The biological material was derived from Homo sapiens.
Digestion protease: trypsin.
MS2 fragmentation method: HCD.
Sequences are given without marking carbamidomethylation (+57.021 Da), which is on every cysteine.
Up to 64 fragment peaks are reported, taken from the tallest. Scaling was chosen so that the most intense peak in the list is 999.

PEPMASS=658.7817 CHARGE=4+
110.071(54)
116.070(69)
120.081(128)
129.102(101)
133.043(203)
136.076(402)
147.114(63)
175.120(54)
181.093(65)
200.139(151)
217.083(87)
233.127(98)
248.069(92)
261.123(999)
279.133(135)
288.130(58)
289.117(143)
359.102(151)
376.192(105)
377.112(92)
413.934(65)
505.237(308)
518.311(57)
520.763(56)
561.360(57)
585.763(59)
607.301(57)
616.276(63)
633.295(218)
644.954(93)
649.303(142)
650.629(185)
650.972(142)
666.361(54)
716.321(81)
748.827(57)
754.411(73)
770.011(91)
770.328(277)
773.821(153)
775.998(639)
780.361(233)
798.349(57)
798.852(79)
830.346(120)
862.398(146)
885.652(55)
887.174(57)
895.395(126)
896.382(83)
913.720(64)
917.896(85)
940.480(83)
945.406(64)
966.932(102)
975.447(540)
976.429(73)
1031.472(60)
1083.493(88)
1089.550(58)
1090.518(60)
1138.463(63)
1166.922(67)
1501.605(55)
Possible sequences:
#1 (ac)-TYCSEPEKVDKDNEDFQESNR (confidence 99%)
Mods: acetylation on the N-terminus
Monoisotopic mass: 2631.1031 Da
Mass error: -2.1 ppm
Intensity explained: 56%
Source protein: Ceruloplasmin (CP, P00450)
Protein positions: 238-258
Order taken from the database: S4-E5, P6-E7, D10-D12, N13-E14, S19-N20
Marked peaks: y1+ (175.120), y3+ (376.192), y4+ (505.237), y5+ (633.295), y6+ (780.361), y7+ (895.395), y9+ (1138.463), y12++ (748.827), y13++ (798.349), y14++ (862.398), y16++ (975.447), y16+++ (650.629), y18++ (1083.493), y19+++ (775.998), y20+++ (830.346), y5-NH3+ (616.276), y15-H2O++ (917.896), y16-NH3++ (966.932), y17-NH3++ (1031.472), b2-H2O+ (289.117), a1+ (116.070), a2+ (279.133), SE internal (217.083), CS internal (248.069), CSE-H2O internal (359.102), CSE internal (377.112), Imm-F (120.081), Imm-C(cam) (133.043), Imm-Y (136.076), y13++ isotope (798.852)